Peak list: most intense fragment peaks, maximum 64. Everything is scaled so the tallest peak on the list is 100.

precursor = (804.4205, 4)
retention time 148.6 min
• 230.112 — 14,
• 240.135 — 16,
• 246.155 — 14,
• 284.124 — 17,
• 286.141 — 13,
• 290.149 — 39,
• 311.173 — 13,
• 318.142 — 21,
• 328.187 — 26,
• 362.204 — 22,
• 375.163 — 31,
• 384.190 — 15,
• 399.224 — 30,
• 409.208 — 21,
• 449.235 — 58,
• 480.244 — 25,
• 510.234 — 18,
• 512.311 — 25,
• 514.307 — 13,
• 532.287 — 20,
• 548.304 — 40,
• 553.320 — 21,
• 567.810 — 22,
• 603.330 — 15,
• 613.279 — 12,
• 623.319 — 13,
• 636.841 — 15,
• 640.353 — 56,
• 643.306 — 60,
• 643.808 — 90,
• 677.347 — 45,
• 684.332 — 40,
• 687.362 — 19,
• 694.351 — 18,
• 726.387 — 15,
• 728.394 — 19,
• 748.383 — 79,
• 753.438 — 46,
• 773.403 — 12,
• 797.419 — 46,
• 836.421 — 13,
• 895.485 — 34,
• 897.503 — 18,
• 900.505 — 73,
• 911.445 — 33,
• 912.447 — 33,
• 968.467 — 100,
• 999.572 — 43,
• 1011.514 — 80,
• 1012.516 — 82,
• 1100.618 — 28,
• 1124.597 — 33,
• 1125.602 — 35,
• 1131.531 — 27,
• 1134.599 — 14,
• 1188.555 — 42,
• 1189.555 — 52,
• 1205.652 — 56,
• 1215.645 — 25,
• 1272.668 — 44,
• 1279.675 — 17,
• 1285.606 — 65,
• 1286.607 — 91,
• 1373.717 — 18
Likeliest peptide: LGVELPSAGAPAAAYVMAATTGN(deam)TVFLSGHIAR
Confidence: 98%
Theoretical neutral mass: 3213.6492 Da | Precursor error: +1.1 ppm | Explained intensity: 29% | Backbone bonds with an ion: 16 of 32 | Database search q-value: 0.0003 | Source protein: Endoribonuclease L-PSP (Protein synthesis inhibitor) (Rmet_2512, Q1LKD7)
Identified fragments: 900.505 (y8) | 1205.652 (b14) | 640.353 (y6) | 753.438 (y7) | 1272.668 (y12) | 999.572 (y9) | 895.485 (b10) | 399.224 (b4) | 1100.618 (y10) | 1215.645 (y11) | 512.311 (b5) | 553.320 (y5) | 687.362 (y13++) | 1373.717 (y13) | 694.351 (y20+++) | 240.135 (int. APA) | 384.190 (int. PSAGA) | 636.841 (y12++) | 246.155 (y2) | 623.319 (y6-NH3) | 311.173 (int. APAA) | 286.141 (int. GVE) | 773.403 (y15++)

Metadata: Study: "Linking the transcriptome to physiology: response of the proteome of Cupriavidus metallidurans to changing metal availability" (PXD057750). The sample was taken from Cupriavidus metallidurans CH34. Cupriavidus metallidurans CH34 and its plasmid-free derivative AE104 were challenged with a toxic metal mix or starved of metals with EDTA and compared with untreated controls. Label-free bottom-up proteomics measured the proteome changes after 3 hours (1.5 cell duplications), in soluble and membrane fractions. The sample: medium: Tris-buffered mineral salt medium with sodium gluconate. Enzymatic digestion was performed using trypsin. Fragmentation was carried out by HCD, with Orbitrap Exploris 480 as the instrument.